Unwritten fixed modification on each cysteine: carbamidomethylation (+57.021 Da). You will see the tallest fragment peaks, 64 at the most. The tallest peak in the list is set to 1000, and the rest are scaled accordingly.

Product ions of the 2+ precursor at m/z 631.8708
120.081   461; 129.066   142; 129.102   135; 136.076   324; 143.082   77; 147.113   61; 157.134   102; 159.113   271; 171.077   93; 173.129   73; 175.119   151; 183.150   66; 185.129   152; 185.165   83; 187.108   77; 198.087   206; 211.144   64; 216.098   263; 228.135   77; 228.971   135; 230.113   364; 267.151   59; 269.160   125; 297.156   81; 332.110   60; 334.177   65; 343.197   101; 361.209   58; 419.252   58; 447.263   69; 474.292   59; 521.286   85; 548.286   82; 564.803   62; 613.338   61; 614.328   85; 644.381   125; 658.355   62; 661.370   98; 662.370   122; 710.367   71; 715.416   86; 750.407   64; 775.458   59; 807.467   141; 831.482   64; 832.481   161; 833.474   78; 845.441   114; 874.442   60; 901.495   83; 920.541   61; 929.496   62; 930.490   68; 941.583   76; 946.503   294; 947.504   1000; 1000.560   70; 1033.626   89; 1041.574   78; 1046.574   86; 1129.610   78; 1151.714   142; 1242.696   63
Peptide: TQLIYGIIVDK [99%]
Modifications: none; Share of listed intensity explained: 18%; Cleavages seen: 6 of 10; Specificity: one end was not made by the enzyme; Stretches of unproven order: T1-Q2, Y5-I7, V9-D10
Fragment matches: 129.102 (y1-H2O) | 136.076 (immonium Y) | 147.113 (y1) | 230.113 (b2) | 343.197 (b3) | 361.209 (y3) | 474.292 (y4) | 658.355 (b6-H2O) | 807.467 (y7) | 920.541 (y8) | 1033.626 (y9)

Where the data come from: The sample: organism: Metallosphaera javensis; material: whole cells; treatment: none (host monoculture). Protein cleavage by trypsin. Spectra were acquired by HCD fragmentation; the instrument was Orbitrap Exploris 480.